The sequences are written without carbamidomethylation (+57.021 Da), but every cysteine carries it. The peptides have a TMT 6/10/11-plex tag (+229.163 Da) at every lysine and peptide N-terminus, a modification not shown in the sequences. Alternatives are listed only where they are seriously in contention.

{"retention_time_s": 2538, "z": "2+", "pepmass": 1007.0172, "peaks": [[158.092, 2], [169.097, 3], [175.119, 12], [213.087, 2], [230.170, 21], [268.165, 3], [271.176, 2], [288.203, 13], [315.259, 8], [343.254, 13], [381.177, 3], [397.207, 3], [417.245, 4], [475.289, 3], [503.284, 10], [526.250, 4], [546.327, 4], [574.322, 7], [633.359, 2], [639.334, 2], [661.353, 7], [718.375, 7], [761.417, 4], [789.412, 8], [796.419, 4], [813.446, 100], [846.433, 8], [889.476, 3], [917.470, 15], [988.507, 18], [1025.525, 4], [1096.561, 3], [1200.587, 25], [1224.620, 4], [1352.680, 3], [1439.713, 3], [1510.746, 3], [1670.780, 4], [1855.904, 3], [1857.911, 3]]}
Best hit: LCASGAGAAPDPAVEEIR - 0.99
PTMs: only the fixed ones; Chemical formula: C82[13C]4H142N23[15N]O29S; Calculated mass: 2012.0200 Da; Precursor mass error: -0.1 ppm; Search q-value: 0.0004; Protein match: Cytosolic Fe-S cluster assembly factor NUBP1 (Nubp1, Q5I0L4); Location: 30-47; Precursor neutral mass: 2012.020 Da; Residues whose order the peaks leave open: P10-D11, P12-E15
Assignments:
y7: 813.446
b11: 1200.587
cleaved tag: 230.170
b9: 988.507
b8: 917.470
b1: 343.254
y2: 288.203
y1: 175.119
b2: 503.284
b7: 846.433
b6: 789.412
a1: 315.259
b5: 718.375
b3: 574.322
b4: 661.353
a3: 546.327
int. PAVEE: 526.250
y9: 1025.525
y3: 417.245
y17: 1670.780
y12: 1224.620
a6: 761.417
y7-NH3: 796.419
y15: 1439.713
a8: 889.476
a2: 475.289
int. AP: 169.097
y14: 1352.680
y10: 1096.561
int. APDP: 381.177
int. PAV: 268.165
y16: 1510.746
int. PAVE: 397.207
y1-NH3: 158.092
a4: 633.359
y2-NH3: 271.176
y13-H2O++: 639.334
int. PD: 213.087

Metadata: The sample originates from Rattus norvegicus. Proteolysis was carried out with trypsin. Fragmentation by HCD; spectra measured on Q Exactive.